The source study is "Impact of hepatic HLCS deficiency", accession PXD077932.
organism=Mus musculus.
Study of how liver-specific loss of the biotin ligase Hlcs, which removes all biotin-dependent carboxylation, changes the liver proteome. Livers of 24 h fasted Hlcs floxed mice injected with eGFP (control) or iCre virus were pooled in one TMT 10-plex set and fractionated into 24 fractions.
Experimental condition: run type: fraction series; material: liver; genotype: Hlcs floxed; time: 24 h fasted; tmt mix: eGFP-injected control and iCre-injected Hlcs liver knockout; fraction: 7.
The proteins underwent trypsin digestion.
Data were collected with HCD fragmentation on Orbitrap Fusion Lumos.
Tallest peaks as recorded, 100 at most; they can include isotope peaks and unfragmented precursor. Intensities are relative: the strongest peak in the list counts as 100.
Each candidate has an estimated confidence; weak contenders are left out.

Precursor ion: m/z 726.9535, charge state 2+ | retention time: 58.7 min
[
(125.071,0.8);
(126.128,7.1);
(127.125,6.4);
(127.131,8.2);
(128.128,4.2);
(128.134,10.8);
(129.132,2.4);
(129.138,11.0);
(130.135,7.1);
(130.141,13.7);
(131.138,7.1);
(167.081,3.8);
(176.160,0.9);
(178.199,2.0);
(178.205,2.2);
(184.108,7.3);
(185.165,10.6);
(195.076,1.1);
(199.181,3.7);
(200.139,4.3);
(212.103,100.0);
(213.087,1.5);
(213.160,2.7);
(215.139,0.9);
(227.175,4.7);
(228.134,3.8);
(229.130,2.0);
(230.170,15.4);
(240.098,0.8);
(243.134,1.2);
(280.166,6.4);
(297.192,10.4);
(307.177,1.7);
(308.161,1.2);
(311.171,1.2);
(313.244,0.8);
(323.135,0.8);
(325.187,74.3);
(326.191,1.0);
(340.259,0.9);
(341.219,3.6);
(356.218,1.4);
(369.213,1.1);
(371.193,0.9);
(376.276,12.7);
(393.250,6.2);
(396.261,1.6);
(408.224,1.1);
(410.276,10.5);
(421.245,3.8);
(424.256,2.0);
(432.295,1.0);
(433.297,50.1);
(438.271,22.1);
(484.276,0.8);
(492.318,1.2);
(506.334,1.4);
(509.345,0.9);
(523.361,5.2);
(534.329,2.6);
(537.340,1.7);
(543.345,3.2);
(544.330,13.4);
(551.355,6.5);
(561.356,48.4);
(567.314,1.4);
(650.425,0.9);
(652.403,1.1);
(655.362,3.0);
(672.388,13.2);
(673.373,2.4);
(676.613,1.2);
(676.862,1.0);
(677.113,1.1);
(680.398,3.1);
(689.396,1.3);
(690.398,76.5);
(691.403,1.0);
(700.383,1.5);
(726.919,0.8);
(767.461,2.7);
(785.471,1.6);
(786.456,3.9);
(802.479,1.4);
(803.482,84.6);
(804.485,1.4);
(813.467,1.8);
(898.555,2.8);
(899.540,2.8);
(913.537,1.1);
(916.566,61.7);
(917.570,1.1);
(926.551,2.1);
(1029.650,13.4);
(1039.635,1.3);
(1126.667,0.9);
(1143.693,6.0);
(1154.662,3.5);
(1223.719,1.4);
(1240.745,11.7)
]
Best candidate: IVPNILLEQGK[TMT6plex]
Conf.: 0.99
Chemical formula: C64[13C]4H118N15[15N]O18
Theoretical neutral mass: 1451.8915 Da
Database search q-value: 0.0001
Protein's organism: Mus musculus
Assignments: 126.13 (tag reporter), 127.13 (tag reporter), 127.13 (tag reporter), 128.13 (tag reporter), 128.13 (tag reporter), 129.13 (tag reporter), 129.14 (tag reporter), 130.14 (tag reporter), 130.14 (tag reporter), 131.14 (tag reporter), 184.11 (int PN-CO), 185.17 (a2), 199.18 (int IL-CO), 200.14 (int NI-CO), 212.10 (int PN), 213.16 (b2), 215.14 (int LE-CO), 227.18 (int IL), 228.13 (int NI), 230.17 (whole tag), 243.13 (int LE), 311.17 (int VPN), 325.19 (int PNI), 326.19 (int PNI isotope), 340.26 (int ILL), 341.22 (int NIL), 356.22 (int LLE), 371.19 (int LEQ), 376.28 (y1), 396.26 (a4), 424.26 (b4), 433.30 (y2), 438.27 (int PNIL), 484.28 (int LLEQ), 509.35 (a5), 537.34 (b5), 543.35 (y3-H2O), 544.33 (y3-NH3), 551.36 (int PNILL), 561.36 (y3), 650.43 (b6), 672.39 (y4-H2O), 673.37 (y4-NH3), 680.40 (int PNILLE), 690.40 (y4), 691.40 (y4 isotope), 785.47 (y5-H2O), 786.46 (y5-NH3), 803.48 (y5), 804.49 (y5 isotope), 898.56 (y6-H2O), 899.54 (y6-NH3), 916.57 (y6), 917.57 (y6 isotope), 1029.65 (y7), 1126.67 (y8-NH3), 1143.69 (y8), 1223.72 (y9-NH3), 1240.75 (y9)